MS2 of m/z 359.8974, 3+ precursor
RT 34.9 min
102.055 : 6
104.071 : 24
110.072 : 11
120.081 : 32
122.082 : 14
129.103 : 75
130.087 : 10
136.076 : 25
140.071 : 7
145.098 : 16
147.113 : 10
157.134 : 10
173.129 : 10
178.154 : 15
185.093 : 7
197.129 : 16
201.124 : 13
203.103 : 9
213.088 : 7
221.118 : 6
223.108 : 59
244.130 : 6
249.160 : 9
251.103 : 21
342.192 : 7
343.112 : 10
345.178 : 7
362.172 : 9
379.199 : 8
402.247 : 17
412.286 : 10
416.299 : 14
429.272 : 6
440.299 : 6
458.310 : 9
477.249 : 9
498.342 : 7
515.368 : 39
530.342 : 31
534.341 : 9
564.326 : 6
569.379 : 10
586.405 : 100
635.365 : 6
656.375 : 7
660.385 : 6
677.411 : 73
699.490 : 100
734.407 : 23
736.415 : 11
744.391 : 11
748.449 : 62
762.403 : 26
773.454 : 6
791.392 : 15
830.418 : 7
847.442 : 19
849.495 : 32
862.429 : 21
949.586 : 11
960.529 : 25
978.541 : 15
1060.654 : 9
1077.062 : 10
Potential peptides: {"KSYLAVRLK": "secure, 99%"}
Mods: none; Elemental formula: C50H88N14O12; Precursor mass error: -0.2 ppm; Explained intensity: 35%; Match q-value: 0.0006; Protein: U3 small nucleolar RNA-associated protein NOL7 (NOL7, Q9UMY1); Measured neutral mass: 1076.670 Da; Residues whose order the peaks leave open: S2-Y3, R7-L8
Explained peaks: 147.113 -> y1; 416.299 -> y3; 515.368 -> y4; 586.405 -> y5; 699.490 -> y6; 949.586 -> y8; 379.199 -> b3; 129.103 -> y1-H2O; 130.087 -> y1-NH3; 498.342 -> y4-NH3; 569.379 -> y5-NH3; 362.172 -> b3-NH3; 440.299 -> int LAVR; 136.076 -> Y immonium

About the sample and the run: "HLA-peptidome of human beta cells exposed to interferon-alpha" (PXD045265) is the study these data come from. The sample comes from Homo sapiens. Recorded for this sample: strain: ECN90 beta-cell line; material: pancreatic beta cells; treatment: interferon-alpha; fraction: odd HPLC fractions pool. Data were acquired on peptides that had not been treated with a protease. Data were collected on Q Exactive HF.